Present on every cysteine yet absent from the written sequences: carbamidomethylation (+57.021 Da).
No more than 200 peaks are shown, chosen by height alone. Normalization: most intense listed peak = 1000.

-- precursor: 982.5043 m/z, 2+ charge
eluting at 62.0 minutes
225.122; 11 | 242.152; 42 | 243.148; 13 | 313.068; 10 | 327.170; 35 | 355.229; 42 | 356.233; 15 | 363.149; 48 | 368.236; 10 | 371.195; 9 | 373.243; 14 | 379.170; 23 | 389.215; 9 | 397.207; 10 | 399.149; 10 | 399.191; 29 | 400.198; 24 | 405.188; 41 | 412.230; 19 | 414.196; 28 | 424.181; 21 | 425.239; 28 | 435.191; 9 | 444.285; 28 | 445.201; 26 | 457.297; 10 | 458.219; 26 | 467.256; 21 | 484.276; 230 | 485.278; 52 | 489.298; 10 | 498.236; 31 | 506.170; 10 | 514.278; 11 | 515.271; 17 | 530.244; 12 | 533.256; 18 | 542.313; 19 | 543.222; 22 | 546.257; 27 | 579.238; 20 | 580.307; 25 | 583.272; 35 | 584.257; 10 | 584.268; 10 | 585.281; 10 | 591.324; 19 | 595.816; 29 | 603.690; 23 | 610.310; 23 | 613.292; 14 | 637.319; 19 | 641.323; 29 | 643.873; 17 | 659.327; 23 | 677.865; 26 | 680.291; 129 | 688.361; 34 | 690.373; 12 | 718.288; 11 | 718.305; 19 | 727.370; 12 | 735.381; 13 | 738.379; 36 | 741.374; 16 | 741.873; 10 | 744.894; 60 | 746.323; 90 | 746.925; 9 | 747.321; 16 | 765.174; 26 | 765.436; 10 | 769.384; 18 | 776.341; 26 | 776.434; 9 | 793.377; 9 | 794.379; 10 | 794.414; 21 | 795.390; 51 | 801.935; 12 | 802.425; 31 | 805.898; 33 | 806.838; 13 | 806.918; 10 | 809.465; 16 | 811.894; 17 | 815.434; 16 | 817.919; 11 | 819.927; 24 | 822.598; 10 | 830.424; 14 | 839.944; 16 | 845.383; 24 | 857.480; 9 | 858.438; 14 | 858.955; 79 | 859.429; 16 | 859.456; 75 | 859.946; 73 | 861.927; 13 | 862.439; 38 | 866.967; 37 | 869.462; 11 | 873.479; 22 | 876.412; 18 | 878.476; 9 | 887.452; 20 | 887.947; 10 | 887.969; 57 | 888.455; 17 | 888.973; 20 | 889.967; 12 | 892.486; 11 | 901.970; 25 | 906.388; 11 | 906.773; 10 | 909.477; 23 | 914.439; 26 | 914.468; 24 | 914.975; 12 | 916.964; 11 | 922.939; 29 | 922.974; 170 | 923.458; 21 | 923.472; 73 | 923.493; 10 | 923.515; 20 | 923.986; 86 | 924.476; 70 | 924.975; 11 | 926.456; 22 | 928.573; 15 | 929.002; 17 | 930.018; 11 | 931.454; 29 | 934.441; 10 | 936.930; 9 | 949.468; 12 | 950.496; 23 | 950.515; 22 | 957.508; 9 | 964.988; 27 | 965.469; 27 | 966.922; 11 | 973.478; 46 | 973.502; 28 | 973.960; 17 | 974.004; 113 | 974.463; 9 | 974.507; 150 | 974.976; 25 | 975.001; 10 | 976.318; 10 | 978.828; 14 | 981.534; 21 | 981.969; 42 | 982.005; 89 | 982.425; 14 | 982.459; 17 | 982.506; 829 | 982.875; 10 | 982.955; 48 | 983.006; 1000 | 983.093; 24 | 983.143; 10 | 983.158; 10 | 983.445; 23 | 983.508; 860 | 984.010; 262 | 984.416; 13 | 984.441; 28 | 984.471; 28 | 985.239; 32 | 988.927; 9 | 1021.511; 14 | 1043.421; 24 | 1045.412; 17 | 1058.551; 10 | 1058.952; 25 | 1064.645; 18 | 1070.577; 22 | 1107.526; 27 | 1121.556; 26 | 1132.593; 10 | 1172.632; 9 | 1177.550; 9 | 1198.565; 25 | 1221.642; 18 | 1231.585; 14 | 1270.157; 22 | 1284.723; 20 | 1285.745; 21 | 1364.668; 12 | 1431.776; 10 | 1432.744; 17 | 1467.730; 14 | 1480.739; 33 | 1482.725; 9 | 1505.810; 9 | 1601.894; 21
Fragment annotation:
983.006 p^2 iso1
982.506 p^2
484.276 b(4)
922.974 b(17)^2
974.507 p-NH3^2 iso1
680.291 y(7)
974.004 p-NH3^2
858.955 b(15)^2
859.456 b(15)^2 iso1
923.472 b(17)^2 iso1
744.894 b(13)^2
485.278 b(4) iso1
363.149 y(4)
242.152 b(2)
355.229 b(3)
688.361 internal PGKEYL
1480.739 y(14)
973.502 p-H2O^2
458.219 y(5)-H2O
1198.565 y(11)
914.468 b(17)-NH3^2
467.256 b(4)-NH3
887.452 b(16)^2
1284.723 b(11)
533.256 y(6)
888.455 b(16)^2 iso2
356.233 b(3) iso1
861.927 y(16)^2
914.975 b(17)-NH3^2 iso1
225.122 b(2)-NH3
916.964 y(17)-H2O^2
887.947 b(16)^2 iso1
975.001 p-NH3^2 iso2
397.207 internal LEPG
1058.551 b(9)
1431.776 b(12)
371.195 internal QLE
793.377 y(8)
878.476 b(8)-NH3
Proposed peptide: LQLEPGKEYLIM[+15.9949]GLDGAT (very likely)
Monoisotopic mass: 1962.9972 Da
Mass error: -1.6 ppm
Matched intensity: 44%
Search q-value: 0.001
Neutral mass: 1962.994 Da
Cleavage: one end was not made by the enzyme
Order taken from the database: L1-Q2, P5-K7, E8-Y9

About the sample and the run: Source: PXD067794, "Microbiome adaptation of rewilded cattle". The specimen is from Bos taurus. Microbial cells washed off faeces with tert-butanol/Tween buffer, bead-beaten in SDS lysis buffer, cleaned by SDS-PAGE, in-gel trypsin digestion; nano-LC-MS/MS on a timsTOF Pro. Sample conditions: material: feces; setting: rewilded free-ranging herd, forest and coastal foraging; extract: microbial cell protein, in-gel tryptic digest. Protease: trypsin. Instrument for these spectra: timsTOF Pro.